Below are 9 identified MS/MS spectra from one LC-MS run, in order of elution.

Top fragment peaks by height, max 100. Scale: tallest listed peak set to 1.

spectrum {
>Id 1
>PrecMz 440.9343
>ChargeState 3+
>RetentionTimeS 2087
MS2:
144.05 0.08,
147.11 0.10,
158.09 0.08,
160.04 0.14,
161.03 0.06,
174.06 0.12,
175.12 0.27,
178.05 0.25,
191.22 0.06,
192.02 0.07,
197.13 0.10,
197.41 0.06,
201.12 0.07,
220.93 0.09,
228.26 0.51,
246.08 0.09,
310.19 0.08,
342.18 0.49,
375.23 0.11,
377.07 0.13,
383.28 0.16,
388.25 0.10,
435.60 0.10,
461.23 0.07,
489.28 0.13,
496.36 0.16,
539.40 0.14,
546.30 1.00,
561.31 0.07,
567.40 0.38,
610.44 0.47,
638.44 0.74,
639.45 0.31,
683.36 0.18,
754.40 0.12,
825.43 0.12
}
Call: RIIIAAHGNSLR
Match probability: 99%
Lower-ranked matches: none in contention
What each peak is: 175.12 = y1 +R | 375.23 = y3 +SL | 489.28 = y4 +N | 546.30 = y5 +G | 683.36 = y6 +H | 342.18 = y6^2+ | 754.40 = y7 +A | 825.43 = y8 +A | 383.28 = b3 +RII | 496.36 = b4 +I | 567.40 = b5 +A | 638.44 = b6 +A | 388.25 = b7^2+ +H | 158.09 = y1-NH3 | 539.40 = a5 | 610.44 = a6 | 201.12 = internal-SL

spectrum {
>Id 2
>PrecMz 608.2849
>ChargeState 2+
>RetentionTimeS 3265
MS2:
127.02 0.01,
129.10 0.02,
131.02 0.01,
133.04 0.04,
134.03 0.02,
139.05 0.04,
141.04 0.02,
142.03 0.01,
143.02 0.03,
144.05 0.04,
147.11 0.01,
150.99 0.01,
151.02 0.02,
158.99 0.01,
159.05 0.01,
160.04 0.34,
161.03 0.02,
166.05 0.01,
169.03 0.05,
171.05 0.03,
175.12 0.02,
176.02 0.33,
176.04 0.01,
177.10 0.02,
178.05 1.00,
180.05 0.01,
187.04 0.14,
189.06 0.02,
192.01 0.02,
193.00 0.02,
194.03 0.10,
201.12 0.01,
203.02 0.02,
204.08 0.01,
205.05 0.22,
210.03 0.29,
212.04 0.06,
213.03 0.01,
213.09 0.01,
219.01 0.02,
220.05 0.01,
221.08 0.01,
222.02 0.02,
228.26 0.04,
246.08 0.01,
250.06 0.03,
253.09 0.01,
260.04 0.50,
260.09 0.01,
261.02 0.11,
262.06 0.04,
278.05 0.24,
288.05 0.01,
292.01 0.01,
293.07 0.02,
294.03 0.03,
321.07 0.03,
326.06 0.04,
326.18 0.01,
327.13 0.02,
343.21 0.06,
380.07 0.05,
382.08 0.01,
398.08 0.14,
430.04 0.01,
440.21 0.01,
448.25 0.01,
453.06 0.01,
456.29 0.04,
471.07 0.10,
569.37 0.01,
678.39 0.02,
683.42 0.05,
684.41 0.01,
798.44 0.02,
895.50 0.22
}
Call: C[+57.0215]C[+57.0215]PDNILPAR
Match probability: 90%
Lower-ranked matches: none in contention
What each peak is: 175.12 = y1 +R | 343.21 = y3 +PA | 456.29 = y4 +L | 569.37 = y5 +I | 683.42 = y6 +N | 798.44 = y7 +D | 895.50 = y8 +P | 448.25 = y8^2+ | 321.07 = b2 +C[+57.0215]C[+57.0215] | 326.18 = y3-NH3 | 133.04 = a1 | 293.07 = a2

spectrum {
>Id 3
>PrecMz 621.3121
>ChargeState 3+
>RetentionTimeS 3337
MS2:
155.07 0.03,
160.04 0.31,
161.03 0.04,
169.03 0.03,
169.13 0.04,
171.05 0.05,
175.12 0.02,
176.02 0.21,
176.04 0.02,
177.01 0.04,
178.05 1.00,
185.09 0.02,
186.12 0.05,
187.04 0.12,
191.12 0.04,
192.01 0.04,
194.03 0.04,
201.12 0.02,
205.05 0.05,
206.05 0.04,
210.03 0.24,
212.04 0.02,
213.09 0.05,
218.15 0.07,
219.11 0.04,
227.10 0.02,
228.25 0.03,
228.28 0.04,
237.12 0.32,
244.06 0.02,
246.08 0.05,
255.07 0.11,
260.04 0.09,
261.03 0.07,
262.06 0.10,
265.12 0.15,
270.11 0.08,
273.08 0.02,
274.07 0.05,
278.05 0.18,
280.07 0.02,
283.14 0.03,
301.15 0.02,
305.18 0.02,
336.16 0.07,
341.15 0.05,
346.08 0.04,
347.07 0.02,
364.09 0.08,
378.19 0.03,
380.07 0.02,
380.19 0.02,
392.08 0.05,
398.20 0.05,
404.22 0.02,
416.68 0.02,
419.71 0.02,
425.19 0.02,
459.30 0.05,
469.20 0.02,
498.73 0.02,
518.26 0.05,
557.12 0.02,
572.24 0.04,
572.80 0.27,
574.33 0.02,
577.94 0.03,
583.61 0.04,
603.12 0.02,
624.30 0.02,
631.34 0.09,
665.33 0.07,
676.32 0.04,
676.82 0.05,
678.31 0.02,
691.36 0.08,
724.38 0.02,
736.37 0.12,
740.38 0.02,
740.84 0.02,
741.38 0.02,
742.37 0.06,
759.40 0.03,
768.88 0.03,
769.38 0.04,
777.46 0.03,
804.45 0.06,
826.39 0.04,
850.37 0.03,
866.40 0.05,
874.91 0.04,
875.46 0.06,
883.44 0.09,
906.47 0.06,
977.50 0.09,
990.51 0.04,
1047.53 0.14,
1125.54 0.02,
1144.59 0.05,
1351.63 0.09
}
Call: IPDGKPENQFAFNGEAK
Match probability: 90%
Lower-ranked matches: none in contention
What each peak is: 218.15 = y2 +AK | 404.22 = y4 +GE | 518.26 = y5 +N | 665.33 = y6 +F | 736.37 = y7 +A | 883.44 = y8 +F | 1125.54 = y10 +NQ | 1351.63 = y12 +PE | 676.32 = y12^2+ | 740.38 = y13^2+ +K | 768.88 = y14^2+ +G | 826.39 = y15^2+ +D | 874.91 = y16^2+ +P | 583.61 = y16^3+ | 201.12 = y2-NH3 | 866.40 = y8-NH3 | 676.82 = y12^2+ iso1 | 769.38 = y14^2+ iso1
Another precursor seems to contribute: TYAFQGDAQLK/2 at m/z 621.31, with 265.12 = b2 | 336.16 = b3 | 459.30 = y4 | 631.34 = y6 | 759.40 = y7 | 906.47 = y8

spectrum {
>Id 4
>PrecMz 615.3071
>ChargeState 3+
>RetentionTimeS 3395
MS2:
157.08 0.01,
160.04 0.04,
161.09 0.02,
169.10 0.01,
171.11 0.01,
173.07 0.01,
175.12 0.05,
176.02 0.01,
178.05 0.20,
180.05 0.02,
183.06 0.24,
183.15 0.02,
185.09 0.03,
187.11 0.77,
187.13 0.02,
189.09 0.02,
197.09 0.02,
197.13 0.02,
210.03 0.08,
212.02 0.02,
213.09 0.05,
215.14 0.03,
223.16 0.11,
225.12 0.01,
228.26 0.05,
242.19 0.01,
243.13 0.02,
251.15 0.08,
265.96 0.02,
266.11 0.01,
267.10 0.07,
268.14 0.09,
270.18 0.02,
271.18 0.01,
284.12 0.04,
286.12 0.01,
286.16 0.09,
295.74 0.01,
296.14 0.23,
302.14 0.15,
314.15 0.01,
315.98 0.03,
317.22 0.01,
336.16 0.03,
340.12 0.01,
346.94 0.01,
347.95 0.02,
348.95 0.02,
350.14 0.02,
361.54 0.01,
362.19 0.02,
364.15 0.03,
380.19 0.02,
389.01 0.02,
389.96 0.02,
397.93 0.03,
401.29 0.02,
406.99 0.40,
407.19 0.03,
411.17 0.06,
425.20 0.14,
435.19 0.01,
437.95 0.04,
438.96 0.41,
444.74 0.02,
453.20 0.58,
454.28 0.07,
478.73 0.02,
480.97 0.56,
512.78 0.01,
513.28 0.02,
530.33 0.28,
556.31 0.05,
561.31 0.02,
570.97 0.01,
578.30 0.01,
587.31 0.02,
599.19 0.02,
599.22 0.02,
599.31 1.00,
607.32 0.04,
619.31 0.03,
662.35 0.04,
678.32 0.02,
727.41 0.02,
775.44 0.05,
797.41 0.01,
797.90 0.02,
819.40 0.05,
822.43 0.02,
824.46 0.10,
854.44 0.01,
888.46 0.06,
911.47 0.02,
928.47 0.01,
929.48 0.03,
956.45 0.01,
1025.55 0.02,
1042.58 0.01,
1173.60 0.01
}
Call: HLEINPDHPIM[+15.9949]ENLR
Match probability: 90%
Lower-ranked matches: none in contention
What each peak is: 175.12 = y1 +R | 678.32 = y5 | 888.46 = y7 +PI | 444.74 = y7^2+ | 619.31 = y10^2+ +PDH | 251.15 = b2 +HL | 380.19 = b3 +E | 607.32 = b5 +IN | 819.40 = b7 +PD | 956.45 = b8 +H | 478.73 = b8^2+ | 271.18 = y2-NH3 | 513.28 = y4-H2O | 727.41 = y6-CH4SO | 824.46 = y7-CH4SO | 1173.60 = y10-CH4SO | 587.31 = y10-CH4SO^2+ | 362.19 = b3-H2O | 223.16 = a2 | 928.47 = a8

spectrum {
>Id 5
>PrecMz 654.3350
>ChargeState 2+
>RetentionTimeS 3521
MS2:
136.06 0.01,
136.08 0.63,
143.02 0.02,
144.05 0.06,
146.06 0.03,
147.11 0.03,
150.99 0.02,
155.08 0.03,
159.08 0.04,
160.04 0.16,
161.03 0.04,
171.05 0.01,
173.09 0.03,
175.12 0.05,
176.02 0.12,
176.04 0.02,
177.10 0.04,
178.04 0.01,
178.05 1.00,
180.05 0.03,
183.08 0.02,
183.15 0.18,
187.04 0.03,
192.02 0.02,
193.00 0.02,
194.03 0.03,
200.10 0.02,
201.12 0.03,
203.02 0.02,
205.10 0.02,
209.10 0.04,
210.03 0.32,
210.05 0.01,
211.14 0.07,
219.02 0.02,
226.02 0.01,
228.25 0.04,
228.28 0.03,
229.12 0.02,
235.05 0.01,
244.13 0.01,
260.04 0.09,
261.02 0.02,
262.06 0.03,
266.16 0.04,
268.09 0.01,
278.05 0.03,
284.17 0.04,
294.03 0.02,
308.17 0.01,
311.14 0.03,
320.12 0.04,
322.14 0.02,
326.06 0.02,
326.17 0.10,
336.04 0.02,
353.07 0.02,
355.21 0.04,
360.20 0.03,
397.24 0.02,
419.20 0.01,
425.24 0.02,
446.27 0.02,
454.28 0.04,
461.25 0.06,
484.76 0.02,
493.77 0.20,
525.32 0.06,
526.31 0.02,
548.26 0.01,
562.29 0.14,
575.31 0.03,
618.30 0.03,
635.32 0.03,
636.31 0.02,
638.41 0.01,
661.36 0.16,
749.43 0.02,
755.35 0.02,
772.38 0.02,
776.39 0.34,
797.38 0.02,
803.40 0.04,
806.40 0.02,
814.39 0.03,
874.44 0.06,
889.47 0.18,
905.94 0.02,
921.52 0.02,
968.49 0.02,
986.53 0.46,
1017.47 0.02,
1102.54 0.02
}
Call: TGYPLDVTTGQR
Match probability: 99%
Lower-ranked matches: none in contention
What each peak is: 175.12 = y1 +R | 360.20 = y3 +GQ | 461.25 = y4 +T | 562.29 = y5 +T | 661.36 = y6 +V | 776.39 = y7 +D | 889.47 = y8 +L | 986.53 = y9 +P | 493.77 = y9^2+ | 575.31 = y10^2+ +Y | 159.08 = b2 +TG | 322.14 = b3 +Y | 484.76 = y9-H2O^2+ | 326.17 = internal-PLD | 425.24 = internal-PLDV | 136.08 = Y immonium

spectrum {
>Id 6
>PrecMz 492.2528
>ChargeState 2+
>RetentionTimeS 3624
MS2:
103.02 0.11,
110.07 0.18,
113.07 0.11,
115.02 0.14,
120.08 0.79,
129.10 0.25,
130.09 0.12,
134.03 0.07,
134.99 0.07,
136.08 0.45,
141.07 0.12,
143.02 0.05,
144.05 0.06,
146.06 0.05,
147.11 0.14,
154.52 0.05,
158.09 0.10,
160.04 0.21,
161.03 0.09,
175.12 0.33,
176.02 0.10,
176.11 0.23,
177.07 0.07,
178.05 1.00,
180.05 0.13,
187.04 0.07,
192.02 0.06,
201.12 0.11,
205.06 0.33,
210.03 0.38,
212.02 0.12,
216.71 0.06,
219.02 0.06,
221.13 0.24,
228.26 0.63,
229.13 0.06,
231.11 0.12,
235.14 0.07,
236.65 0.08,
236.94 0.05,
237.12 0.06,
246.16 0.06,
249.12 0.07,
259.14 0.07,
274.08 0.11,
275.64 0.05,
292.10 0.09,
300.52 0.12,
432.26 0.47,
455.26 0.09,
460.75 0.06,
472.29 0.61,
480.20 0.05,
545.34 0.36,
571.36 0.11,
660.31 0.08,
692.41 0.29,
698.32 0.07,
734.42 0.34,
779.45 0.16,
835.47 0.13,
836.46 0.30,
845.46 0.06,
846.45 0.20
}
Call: M[+15.9949]GSFLSVAR
Match probability: 99%
Lower-ranked matches: none in contention
What each peak is: 175.12 = y1 +R | 246.16 = y2 +A | 432.26 = y4 +SV | 545.34 = y5 +L | 692.41 = y6 +F | 779.45 = y7 +S | 836.46 = y8 +G | 205.06 = b2 +M[+15.9949]G | 292.10 = b3 +S | 158.09 = y1-NH3 | 229.13 = y2-NH3 | 141.07 = b2-CH4SO | 274.08 = b3-H2O | 177.07 = a2 | 120.08 = F immonium

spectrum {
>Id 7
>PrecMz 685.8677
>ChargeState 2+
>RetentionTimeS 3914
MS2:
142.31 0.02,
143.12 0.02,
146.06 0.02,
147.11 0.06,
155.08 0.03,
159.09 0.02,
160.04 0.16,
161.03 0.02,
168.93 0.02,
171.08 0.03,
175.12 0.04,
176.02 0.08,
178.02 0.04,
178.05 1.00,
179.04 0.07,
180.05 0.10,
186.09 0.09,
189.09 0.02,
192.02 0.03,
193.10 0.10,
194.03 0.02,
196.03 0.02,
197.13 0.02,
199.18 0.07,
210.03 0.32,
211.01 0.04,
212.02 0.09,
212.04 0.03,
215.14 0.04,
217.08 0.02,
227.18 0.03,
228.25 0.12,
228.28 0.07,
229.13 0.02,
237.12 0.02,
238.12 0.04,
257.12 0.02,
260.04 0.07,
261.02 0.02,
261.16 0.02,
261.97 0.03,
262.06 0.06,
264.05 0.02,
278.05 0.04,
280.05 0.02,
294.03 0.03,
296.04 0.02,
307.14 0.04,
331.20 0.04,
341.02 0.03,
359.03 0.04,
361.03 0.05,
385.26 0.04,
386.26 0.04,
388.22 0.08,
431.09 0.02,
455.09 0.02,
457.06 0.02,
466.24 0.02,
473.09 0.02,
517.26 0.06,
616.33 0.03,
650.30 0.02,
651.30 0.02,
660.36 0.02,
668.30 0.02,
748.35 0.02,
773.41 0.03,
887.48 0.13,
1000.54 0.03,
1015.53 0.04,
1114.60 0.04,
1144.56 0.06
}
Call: GAGAGGLSLAVEGPSK
Match probability: 90%
Lower-ranked matches: none in contention
What each peak is: 147.11 = y1 +K | 331.20 = y3 +PS | 388.22 = y4 +G | 517.26 = y5 +E | 616.33 = y6 +V | 887.48 = y9 +SLA | 1114.60 = y12 +GGL | 186.09 = b3 +GAG | 257.12 = b4 +A | 466.24 = b7-H2O | 229.13 = a4

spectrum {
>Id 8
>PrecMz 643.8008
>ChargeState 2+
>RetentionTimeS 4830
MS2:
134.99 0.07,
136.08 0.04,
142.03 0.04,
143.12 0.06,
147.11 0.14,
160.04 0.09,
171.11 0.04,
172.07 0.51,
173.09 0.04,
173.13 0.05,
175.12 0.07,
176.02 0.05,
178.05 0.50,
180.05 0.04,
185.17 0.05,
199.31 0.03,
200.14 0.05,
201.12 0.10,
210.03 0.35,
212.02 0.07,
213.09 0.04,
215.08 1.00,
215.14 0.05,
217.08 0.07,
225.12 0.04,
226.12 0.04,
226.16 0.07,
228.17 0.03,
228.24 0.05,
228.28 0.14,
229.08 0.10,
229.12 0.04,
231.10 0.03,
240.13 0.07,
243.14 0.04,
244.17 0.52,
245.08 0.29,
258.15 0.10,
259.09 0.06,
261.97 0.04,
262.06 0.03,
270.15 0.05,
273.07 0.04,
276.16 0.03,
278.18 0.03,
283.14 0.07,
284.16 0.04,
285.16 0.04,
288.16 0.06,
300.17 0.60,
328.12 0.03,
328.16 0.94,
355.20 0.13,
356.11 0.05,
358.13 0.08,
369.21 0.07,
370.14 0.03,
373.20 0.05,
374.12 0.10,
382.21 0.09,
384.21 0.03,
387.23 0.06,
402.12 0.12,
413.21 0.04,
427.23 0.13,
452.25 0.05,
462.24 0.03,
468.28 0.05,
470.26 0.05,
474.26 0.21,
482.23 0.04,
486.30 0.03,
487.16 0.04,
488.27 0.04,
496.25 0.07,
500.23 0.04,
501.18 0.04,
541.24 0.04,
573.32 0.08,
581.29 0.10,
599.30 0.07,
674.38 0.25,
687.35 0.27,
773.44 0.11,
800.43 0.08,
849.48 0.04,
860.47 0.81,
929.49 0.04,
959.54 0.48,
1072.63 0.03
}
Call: [+42.0106]-ADEELPAGWEK
Match probability: 90%
Lower-ranked matches: none in contention
What each peak is: 147.11 = y1 +K | 276.16 = y2 +E | 462.24 = y3 +W | 687.35 = y6 +PAG | 800.43 = y7 +L | 929.49 = y8 +E | 229.08 = b2 +[+42.0106]-AD | 358.13 = b3 +E | 487.16 = b4 +E | 258.15 = y2-H2O

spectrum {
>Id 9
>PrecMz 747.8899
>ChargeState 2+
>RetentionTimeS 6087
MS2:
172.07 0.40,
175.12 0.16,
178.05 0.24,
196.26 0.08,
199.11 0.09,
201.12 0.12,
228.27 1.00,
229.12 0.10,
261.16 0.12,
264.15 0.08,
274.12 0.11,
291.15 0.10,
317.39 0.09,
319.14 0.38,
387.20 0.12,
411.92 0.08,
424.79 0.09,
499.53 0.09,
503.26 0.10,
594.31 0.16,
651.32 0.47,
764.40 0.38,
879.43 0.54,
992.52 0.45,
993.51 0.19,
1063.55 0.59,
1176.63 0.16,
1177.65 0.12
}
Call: GNFLALDLGGTNFR
Match probability: 99%
Lower-ranked matches: none in contention
What each peak is: 175.12 = y1 +R | 594.31 = y5 | 651.32 = y6 +G | 764.40 = y7 +L | 879.43 = y8 +D | 992.52 = y9 +L | 1063.55 = y10 +A | 1176.63 = y11 +L | 172.07 = b2 +GN | 319.14 = b3 +F | 503.26 = b5 +LA | 291.15 = a3 | 201.12 = internal-LD-CO | 229.12 = internal-LD | 261.16 = internal-FL

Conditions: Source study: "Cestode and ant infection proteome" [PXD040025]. In terms of species, the sample is from Temnothorax nylanderi. Haemolymph in ammonium bicarbonate, reduced (DTT), alkylated (iodoacetamide), LysC/trypsin digested, C18 StageTip; nanoLC 50 cm C18, 90 min gradient, Orbitrap Exploris 480 Top20 DDA with HCD. Enzyme used for proteolysis: trypsin. Ion dissociation was performed by HCD.